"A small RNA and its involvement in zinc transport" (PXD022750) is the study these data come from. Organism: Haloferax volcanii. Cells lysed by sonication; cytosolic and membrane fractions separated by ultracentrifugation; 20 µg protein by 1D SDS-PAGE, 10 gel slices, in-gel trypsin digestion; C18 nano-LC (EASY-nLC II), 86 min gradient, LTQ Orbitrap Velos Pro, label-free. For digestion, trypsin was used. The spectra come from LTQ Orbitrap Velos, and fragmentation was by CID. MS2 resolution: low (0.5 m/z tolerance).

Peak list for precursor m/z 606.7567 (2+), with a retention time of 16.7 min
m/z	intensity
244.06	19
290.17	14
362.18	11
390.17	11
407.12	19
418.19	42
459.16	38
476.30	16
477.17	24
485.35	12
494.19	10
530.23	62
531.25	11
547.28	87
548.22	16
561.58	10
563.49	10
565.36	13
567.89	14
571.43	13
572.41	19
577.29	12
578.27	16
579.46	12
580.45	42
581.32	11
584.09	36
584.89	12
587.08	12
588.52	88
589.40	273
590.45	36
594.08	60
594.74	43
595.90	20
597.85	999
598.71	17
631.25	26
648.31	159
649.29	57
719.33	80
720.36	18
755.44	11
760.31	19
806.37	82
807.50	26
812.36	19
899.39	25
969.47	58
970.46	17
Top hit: QDYSATEQDR [high, 90%]
PTMs: none
Bonds covered: 6 of 9
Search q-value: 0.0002
Measured neutral mass: 1211.499 Da
Order not fixed by the main ion series: Q1-D2, Q8-R10
Peak identities:
  418.19 y3
  477.17 b4-NH3
  530.23 y4-NH3
  531.25 y4-NH3+i
  547.28 y4
  597.85 p-H2O^2
  631.25 y5-NH3
  648.31 y5
  719.33 y6
  720.36 y6+i
  806.37 y7
  807.50 y7+i
  969.47 y8
  970.46 y8+i